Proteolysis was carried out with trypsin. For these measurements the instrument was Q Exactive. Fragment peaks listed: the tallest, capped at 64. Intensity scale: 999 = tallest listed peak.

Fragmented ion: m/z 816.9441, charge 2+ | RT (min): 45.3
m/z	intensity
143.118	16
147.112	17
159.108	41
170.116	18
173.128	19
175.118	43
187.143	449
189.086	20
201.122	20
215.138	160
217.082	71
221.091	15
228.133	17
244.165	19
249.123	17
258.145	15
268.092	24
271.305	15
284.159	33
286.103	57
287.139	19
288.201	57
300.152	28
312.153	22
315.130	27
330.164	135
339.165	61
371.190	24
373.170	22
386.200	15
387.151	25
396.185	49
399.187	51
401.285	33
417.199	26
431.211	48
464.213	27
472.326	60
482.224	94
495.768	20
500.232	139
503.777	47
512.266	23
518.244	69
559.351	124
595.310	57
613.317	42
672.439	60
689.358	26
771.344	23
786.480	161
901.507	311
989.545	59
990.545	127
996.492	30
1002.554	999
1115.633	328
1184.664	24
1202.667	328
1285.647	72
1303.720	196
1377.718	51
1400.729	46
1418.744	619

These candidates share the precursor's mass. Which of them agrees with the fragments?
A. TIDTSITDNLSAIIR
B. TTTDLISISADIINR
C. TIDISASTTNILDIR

Candidate A: TIDTSITDNLSAIIR.

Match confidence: secure, 99%
Identified fragments: 1002.554 -> y9, 1418.744 -> y13, 187.143 -> a2, 1202.667 -> y11, 1115.633 -> y10, 901.507 -> y8, 1303.720 -> y12, 786.480 -> y7, 215.138 -> b2, 500.232 -> b5-H2O, 330.164 -> b3, 559.351 -> y5, 217.082 -> int(DT), 518.244 -> b5, 672.439 -> y6, 472.326 -> y4, 288.201 -> y2, 431.211 -> b4, 1400.729 -> y13-H2O, 175.118 -> y1, 613.317 -> b6-H2O, 401.285 -> y3, 417.199 -> int(IDTS), 1184.664 -> y11-H2O, 312.153 -> b3-H2O, 189.086 -> int(TS), 201.122 -> int(SI), 173.128 -> int(SI-CO), 228.133 -> int(NL), 386.200 -> int(NLSA)